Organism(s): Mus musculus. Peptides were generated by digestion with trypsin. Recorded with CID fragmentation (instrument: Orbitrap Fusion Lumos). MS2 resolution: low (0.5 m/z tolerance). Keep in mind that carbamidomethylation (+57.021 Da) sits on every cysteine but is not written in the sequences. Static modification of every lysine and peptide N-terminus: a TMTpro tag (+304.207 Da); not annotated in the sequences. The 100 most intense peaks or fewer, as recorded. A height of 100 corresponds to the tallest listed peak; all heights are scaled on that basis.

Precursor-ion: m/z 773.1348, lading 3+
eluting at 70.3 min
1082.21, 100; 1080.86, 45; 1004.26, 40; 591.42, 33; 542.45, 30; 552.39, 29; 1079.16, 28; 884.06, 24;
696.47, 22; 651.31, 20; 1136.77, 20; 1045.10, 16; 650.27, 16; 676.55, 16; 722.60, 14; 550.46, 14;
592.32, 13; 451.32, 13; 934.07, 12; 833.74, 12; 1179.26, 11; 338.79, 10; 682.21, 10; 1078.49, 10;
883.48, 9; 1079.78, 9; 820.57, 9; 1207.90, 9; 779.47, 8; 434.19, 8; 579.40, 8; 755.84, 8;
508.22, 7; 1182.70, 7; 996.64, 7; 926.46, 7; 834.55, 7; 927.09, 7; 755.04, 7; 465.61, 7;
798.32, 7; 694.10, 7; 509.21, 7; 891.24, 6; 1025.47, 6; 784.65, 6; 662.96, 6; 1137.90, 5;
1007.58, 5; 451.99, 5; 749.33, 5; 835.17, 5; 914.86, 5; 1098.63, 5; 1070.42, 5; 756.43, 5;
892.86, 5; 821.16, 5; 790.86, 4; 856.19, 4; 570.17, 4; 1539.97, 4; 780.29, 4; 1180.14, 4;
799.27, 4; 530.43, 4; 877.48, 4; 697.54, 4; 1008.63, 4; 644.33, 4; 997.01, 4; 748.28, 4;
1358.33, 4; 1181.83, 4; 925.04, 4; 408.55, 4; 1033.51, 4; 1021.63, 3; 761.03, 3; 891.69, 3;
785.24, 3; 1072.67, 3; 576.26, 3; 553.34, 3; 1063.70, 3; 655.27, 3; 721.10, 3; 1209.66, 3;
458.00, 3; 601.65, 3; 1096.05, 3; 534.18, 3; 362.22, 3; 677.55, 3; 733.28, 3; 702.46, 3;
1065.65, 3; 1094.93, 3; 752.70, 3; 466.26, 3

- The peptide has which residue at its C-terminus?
  Lysine, K.

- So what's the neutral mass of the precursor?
  Multiplying (m/z − 1.00728) by 3 gives a neutral mass of 2316.383 Da.

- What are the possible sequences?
  GQCVKPLFGAVTK (secure)

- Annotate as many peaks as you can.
  m/z 362.22: b1
m/z 434.19: y1-NH3
m/z 451.32: y1
m/z 552.39: y2
m/z 553.34: y2 isotope
m/z 591.42: b5 2+
m/z 650.27: b3
m/z 651.31: y3
m/z 696.47: b7 2+
m/z 722.60: y4
m/z 749.33: b4
m/z 779.47: y5
m/z 780.29: y5 isotope
m/z 785.24: y9 2+
m/z 883.48: b11 2+
m/z 926.46: y6
m/z 934.07: b12 2+
m/z 1136.77: y8
m/z 1137.90: y8 isotope
m/z 1181.83: b5

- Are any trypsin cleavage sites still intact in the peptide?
  Zero missed sites.